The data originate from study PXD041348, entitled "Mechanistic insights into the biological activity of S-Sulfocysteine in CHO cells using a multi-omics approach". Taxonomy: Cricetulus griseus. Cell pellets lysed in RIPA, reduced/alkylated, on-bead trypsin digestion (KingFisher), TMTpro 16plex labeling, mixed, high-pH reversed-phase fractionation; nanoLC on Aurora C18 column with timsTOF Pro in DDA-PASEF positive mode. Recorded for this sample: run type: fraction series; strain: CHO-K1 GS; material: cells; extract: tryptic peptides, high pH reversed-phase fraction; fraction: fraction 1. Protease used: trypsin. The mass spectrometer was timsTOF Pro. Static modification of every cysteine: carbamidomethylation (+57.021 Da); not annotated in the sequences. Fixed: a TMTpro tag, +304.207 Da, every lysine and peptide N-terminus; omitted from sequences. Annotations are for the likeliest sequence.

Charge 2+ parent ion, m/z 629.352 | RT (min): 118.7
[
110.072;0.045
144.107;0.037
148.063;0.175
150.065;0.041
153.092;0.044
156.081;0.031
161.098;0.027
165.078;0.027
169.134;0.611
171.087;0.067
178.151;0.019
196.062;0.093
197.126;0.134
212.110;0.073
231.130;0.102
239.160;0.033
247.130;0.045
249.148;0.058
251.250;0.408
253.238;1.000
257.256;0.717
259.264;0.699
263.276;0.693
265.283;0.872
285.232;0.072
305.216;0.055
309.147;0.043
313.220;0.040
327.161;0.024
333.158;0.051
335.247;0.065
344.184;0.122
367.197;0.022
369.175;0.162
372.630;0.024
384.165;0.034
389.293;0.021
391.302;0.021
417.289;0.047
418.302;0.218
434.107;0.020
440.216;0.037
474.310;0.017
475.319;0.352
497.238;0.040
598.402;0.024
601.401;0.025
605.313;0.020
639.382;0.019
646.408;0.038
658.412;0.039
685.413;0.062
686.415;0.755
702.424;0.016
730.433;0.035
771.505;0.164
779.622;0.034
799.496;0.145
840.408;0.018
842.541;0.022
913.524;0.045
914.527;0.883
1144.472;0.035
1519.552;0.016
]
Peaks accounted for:
- 148.063: y1
- 247.130: y2
- 344.184: y3
- 840.408: y9
- 418.302: b1
- 475.319: b2
- 686.415: b5
- 799.496: b6
- 914.527: b7
- 771.505: a6
- 440.216: internal PGGLD
- 305.216: whole tag
Top hit: LGPGGLDPVE (high)
Formula: C50[13C]7H93N11[15N]2O18 | Calculated mass: 1256.6937 Da | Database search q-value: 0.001 | Measured neutral mass: 1256.689 Da | Termini: one end was not made by the enzyme | Residues the ladder does not order: P3-G5